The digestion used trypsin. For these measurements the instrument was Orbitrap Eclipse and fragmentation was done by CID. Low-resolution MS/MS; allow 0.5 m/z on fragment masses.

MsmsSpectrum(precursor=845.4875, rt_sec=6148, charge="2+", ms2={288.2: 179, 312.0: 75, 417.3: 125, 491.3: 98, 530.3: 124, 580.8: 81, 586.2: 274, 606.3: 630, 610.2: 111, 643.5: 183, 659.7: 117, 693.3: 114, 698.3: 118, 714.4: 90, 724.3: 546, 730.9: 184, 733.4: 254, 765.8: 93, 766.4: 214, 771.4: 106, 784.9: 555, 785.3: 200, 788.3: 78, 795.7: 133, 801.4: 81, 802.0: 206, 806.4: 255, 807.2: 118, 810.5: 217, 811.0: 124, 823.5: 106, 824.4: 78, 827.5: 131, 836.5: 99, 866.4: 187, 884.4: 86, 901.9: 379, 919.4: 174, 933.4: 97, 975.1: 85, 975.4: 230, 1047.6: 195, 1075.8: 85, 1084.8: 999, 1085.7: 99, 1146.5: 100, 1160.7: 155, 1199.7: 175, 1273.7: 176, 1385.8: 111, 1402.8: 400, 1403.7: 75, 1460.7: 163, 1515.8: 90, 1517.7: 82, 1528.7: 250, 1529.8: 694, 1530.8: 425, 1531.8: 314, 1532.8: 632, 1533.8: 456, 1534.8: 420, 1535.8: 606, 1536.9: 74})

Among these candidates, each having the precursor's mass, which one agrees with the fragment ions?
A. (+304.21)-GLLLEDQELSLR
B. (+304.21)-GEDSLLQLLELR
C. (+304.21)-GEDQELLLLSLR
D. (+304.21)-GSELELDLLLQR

B

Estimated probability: 0.99
Annotation: 288.2: y2+; 417.3: y3+; 491.3: b2+; 530.3: y4+; 606.3: b3+; 643.5: y5+; 693.3: b4+; 771.4: y6+; 788.3: b5-H2O+; 806.4: b5+; 836.5: p-H2O++; 884.4: y7+; 919.4: b6+; 1047.6: b7+; 1084.8: y9+; 1085.7: y9+ isotope; 1160.7: b8+; 1199.7: y10+; 1273.7: b9+; 1385.8: b10-NH3+; 1402.8: b10+; 1403.7: b10+ isotope; 1515.8: b11+